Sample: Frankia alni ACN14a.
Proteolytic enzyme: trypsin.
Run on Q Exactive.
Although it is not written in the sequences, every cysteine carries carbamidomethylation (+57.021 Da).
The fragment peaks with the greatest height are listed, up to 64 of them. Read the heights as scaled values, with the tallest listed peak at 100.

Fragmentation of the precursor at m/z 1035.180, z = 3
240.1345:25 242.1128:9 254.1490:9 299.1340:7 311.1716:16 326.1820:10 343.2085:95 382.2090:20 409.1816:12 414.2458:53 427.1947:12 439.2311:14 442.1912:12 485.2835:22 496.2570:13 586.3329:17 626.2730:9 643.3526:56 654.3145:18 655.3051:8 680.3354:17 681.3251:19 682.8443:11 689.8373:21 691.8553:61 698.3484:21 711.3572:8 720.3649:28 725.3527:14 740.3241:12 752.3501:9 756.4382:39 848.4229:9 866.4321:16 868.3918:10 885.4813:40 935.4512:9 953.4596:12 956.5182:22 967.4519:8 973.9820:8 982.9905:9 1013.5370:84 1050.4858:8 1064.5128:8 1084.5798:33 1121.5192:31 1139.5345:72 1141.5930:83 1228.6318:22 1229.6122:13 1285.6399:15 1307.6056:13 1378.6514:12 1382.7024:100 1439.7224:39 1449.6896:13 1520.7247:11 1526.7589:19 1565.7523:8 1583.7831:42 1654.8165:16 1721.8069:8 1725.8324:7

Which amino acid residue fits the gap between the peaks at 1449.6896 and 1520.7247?
gap=71.0351; residue=alanine (A); residue mass=71.0371

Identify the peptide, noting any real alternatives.
ATVGAGGPSPASGEPAAAAGSGPGSGAGAELGTAAPAR, 0.90

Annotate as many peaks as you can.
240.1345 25 internal-PAA
242.1128 9 internal-GPS
254.1490 9 b3-18
299.1340 7 internal-GGPS
311.1716 16 b4-18
326.1820 10 y3-17
343.2085 95 y3
382.2090 20 b5-18
409.1816 12 n/a
414.2458 53 y4
427.1947 12 internal-PGSGAG
439.2311 14 b6-18
442.1912 12 internal-PASGE
485.2835 22 y5
496.2570 13 b7-18
586.3329 17 y6
626.2730 9 n/a
643.3526 56 y7
654.3145 18 n/a
655.3051 8 n/a
680.3354 17 b9-18
681.3251 19 n/a
682.8443 11 y16-18^2
689.8373 21 n/a
691.8553 61 y16^2
698.3484 21 b9
711.3572 8 y17-18^2
720.3649 28 y17^2
725.3527 14 n/a
740.3241 12 n/a
752.3501 9 n/a
756.4382 39 y8
848.4229 9 b11-18
866.4321 16 b11
868.3918 10 n/a
885.4813 40 y9
935.4512 9 b12-18
953.4596 12 b12
956.5182 22 y10
967.4519 8 n/a
973.9820 8 y24-18^2
982.9905 9 y24^2
1013.5370 84 y11
1050.4858 8 n/a
1064.5128 8 n/a
1084.5798 33 y12
1121.5192 31 b14-18
1139.5345 72 b14
1141.5930 83 y13
1228.6318 22 y14
1229.6122 13 n/a
1285.6399 15 y15
1307.6056 13 b16
1378.6514 12 b17
1382.7024 100 y16
1439.7224 39 y17
1449.6896 13 b18
1520.7247 11 b19
1526.7589 19 y18
1565.7523 8 y19-18
1583.7831 42 y19
1654.8165 16 y20
1721.8069 8 b22
1725.8324 7 y21